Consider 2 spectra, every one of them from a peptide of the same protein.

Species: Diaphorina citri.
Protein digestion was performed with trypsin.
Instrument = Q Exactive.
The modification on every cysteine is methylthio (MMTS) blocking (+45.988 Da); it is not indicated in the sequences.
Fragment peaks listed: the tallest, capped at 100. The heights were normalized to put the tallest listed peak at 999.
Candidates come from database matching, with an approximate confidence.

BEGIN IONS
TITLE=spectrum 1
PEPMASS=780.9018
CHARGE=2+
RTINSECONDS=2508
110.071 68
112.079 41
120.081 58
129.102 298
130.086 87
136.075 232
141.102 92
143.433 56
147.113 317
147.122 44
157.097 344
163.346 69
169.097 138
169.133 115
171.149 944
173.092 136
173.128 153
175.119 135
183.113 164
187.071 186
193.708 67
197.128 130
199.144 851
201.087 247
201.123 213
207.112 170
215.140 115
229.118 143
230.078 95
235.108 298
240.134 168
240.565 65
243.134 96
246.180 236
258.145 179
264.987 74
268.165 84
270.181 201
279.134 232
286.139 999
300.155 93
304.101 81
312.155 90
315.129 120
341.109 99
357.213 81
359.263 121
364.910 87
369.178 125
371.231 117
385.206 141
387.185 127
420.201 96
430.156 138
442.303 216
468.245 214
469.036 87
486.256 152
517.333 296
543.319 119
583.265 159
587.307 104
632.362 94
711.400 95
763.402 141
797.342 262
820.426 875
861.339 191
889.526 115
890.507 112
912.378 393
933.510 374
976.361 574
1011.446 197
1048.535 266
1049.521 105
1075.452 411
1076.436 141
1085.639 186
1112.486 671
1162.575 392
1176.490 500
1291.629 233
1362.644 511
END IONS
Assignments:
- 147.11: y1 +K
- 246.18: y2 +V
- 359.26: y3 +I
- 517.33: y5 +SA
- 632.36: y6 +D
- 763.40: y7 +M
- 820.43: y8 +G
- 933.51: y9 +L
- 1048.54: y10 +D
- 1162.58: y11 +N
- 1291.63: y12 +E
- 1362.64: y13 +A
- 199.14: b2 +VV
- 270.18: b3 +A
- 129.10: y1-H2O
- 130.09: y1-NH3
- 171.15: a2
- 300.16: int VAE
- 315.13: int AEN
- 371.23: int SAIV
- 387.19: int DSAI
- 430.16: int AEND
Best candidate: VVAENDLGMDSAIVK (99%)
Looks chimeric with: VGEVTVDM[+15.9949]MYGGMR [z=2] - b2 157.10, y1 175.12, b3 286.14, b4 385.21, y4 420.20, b5 486.26, y5 583.27, y7 861.34, y10 1176.49

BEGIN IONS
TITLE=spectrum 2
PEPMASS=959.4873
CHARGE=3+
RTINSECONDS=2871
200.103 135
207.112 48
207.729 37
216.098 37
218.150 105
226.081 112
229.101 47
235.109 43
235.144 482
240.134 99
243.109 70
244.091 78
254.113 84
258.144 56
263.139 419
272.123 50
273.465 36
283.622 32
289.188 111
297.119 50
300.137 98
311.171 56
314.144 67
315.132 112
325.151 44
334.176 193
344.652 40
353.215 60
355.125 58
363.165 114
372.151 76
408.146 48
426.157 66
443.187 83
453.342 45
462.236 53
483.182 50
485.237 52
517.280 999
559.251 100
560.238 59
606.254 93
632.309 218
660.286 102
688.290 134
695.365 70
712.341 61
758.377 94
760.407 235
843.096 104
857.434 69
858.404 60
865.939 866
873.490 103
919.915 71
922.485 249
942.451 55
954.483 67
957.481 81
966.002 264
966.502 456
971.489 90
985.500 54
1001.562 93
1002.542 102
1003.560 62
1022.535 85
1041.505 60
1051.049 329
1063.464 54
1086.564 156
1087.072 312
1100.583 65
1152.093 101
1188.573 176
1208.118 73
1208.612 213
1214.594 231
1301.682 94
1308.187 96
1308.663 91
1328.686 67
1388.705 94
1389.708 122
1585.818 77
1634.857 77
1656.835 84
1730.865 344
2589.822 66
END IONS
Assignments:
- 218.15: y2 +AK
- 289.19: y3 +A
- 517.28: y5 +PM
- 632.31: y6 +D
- 760.41: y7 +K
- 873.49: y8 +I
- 1001.56: y9 +Q
- 1301.68: y12 +NSV
- 1388.71: y13 +S
- 1730.87: y17
- 865.94: y17 2+
- 922.49: y18 2+ +L
- 966.00: y19 2+ +S
- 1022.54: y20 2+ +L
- 1051.05: y21 2+ +G
- 1086.56: y22 2+ +A
- 1208.12: y24 2+ +NE
- 263.14: b2 +VY
- 334.18: b3 +A
- 462.24: b4 +Q
- 857.43: y17-NH3 2+
- 957.48: y19-NH3 2+
- 559.25: b5-NH3
- 688.29: b6-NH3
- 235.14: a2
- 200.10: int AQ
- 207.11: int YA-CO
- 216.10: int NE-CO
- 226.08: int NE-H2O
- 229.10: int PM
- 235.11: int YA
- 240.13: int GLS-H2O
- 243.11: int QN
- 244.09: int NE
- 254.11: int PSS-H2O
- 258.14: int GLS
- 272.12: int PSS
- 297.12: int NEA-H2O
- 300.14: int PMA
- 314.14: int AQN
- 315.13: int NEA
- 363.17: int YAQ
- 372.15: int QNE
- 443.19: int AQNE
- 966.50: y19 2+ iso1
- 1087.07: y22 2+ iso1
- 1389.71: y13 iso1
Best candidate: VYAQNEAGLSLPSSASNSVQIKDPMAAK (99%)

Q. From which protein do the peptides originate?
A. Twitchin-like (LOC103512394, A0A1S4EFF8).

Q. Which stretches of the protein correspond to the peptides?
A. VYAQNEAGLSLPSSASNSVQIKDPMAAK (444-471), VVAENDLGMDSAIVK (641-655).

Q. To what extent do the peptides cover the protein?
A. Of the 1368 residues in the protein, the peptides cover 43, or 3%.